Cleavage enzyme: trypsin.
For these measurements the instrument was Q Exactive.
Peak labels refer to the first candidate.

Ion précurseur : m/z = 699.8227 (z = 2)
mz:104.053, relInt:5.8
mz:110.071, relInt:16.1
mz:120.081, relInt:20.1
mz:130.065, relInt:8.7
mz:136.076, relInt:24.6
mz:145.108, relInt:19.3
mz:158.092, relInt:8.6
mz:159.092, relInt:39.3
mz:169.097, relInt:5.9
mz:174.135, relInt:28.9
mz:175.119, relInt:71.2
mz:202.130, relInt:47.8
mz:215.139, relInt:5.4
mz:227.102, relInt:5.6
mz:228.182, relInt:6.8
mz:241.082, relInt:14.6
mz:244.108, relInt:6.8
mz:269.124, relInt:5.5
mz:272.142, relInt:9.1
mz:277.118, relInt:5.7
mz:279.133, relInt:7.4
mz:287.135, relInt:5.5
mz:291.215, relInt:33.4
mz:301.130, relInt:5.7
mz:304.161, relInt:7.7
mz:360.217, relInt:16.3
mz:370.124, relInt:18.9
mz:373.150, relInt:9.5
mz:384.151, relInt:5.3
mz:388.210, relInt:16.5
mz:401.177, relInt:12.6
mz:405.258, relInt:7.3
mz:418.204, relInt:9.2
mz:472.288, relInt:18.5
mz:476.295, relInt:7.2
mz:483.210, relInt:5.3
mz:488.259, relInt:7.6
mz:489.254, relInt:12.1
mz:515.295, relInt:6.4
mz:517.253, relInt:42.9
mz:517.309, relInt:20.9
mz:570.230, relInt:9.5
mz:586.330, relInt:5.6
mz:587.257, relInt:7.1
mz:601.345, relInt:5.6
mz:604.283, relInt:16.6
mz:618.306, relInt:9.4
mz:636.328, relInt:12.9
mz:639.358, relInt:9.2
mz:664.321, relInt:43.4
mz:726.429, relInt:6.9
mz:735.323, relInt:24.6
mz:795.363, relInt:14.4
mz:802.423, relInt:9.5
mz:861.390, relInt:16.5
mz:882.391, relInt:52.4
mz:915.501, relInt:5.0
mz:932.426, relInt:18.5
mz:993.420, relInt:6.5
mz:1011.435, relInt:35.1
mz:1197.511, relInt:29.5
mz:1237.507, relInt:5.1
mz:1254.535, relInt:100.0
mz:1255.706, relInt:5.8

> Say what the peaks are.
mz,ion
175.119,y1
882.391,y6
202.130,b1
664.321,b4
517.253,b3
159.092,immonium W
1011.435,y7
1197.511,y8
174.135,a1
735.323,y5
120.081,immonium F
145.108,intact tag
604.283,y4
388.210,b2
360.217,a2
795.363,b5
636.328,a4
401.177,y3-NH3
489.254,a3
418.204,y3
158.092,y1-NH3
304.161,y2
587.257,y4-NH3
993.420,y7-H2O
104.053,immonium M
277.118,int. EF
301.130,int. WN
287.135,y2-NH3

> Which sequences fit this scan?
  [iTRAQ4plex]-GWEFMWNER - 0.99